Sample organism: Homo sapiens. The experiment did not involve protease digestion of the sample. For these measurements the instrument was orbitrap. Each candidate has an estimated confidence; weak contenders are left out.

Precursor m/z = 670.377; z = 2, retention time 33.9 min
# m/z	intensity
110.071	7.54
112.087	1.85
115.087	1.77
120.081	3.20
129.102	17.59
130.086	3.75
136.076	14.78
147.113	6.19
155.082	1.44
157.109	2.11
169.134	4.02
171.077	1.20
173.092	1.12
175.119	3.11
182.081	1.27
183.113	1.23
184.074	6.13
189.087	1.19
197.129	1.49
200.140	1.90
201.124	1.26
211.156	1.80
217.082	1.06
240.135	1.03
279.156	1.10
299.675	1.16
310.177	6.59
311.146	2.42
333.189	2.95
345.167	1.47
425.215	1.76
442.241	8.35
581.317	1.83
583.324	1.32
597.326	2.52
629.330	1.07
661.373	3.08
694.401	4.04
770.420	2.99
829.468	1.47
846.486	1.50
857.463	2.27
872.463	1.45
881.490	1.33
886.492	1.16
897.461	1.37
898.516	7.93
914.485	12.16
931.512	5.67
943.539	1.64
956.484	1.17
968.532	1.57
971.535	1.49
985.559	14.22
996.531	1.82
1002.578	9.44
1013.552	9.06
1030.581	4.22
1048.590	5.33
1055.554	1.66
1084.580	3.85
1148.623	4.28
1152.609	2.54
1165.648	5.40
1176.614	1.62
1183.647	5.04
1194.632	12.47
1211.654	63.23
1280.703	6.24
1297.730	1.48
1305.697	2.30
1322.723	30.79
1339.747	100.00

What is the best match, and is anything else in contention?
RVADRLYGVYK (high, 99%)

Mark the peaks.
p 1339.747, y1-H2O 129.102, imm. Y 136.076, b8-NH3 914.485, y8 1013.552, b4 442.241, y7 898.516, y2 310.177, y1 147.113, b8 931.512, y10-H2O 1165.648, y10 1183.647, b9 1030.581, b6-NH3 694.401, y9 1084.580, y1-NH3 130.086, p-H2O 2+ 661.373, b10 2+ 597.326, b7-NH3 857.463, imm. R-NH3 112.087, b5-NH3 581.317, b4-NH3 425.215, b10-NH3 1176.614, y7-NH3 881.490, y10-H2O 2+ 583.324, b5 2+ 299.675, y5 629.330

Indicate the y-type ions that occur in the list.
y1, y2, y5, y7, y8, y9 and y10.

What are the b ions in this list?
b4, b5, b8, b9 and b10.

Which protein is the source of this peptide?
Sorting nexin-4 (SNX4, O95219), residues 243 to 253.